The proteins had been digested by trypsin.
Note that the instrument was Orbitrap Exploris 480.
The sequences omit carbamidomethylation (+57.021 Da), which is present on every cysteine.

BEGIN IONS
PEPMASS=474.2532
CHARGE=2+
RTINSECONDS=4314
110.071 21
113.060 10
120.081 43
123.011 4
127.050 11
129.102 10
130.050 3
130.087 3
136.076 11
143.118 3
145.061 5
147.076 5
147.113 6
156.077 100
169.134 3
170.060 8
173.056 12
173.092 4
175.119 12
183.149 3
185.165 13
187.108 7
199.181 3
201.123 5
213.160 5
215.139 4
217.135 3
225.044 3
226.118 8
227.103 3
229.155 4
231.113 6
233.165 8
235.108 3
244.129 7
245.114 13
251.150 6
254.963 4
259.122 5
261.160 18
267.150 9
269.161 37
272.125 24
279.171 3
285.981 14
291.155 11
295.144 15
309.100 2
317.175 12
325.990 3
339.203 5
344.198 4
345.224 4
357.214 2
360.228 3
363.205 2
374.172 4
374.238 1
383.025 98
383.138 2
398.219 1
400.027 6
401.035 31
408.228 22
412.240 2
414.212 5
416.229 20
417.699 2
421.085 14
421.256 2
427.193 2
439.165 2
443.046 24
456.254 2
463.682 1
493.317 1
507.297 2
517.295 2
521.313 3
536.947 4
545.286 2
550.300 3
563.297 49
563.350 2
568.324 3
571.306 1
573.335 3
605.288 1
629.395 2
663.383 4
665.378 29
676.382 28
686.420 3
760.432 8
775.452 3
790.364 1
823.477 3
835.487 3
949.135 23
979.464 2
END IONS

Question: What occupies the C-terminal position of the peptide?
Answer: Histidine (H)

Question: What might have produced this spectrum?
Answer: GDVLFFLH (0.99)

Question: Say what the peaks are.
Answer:
imm H: 110.071
imm F: 120.081
a2: 145.061
y1: 156.077
b2: 173.056
a3: 244.129
y2-H2O: 251.150
y2: 269.161
b3: 272.125
internal-VLF: 360.228
y3-H2O: 398.219
internal-LFF: 408.228
y3: 416.229
internal-VLFF: 507.297
internal-LFFL: 521.313
y4-H2O: 545.286
y4: 563.297
y5: 676.382
y6: 775.452

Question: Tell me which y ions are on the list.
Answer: y1, y2, y3, y4, y5 and y6.

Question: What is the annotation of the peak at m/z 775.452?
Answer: For m/z 775.452, the assignment is y6: the last 6 residues (VLFFLH), charge 1+.

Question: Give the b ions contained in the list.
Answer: b2 and b3.

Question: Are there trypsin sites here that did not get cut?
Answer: The peptide contains none.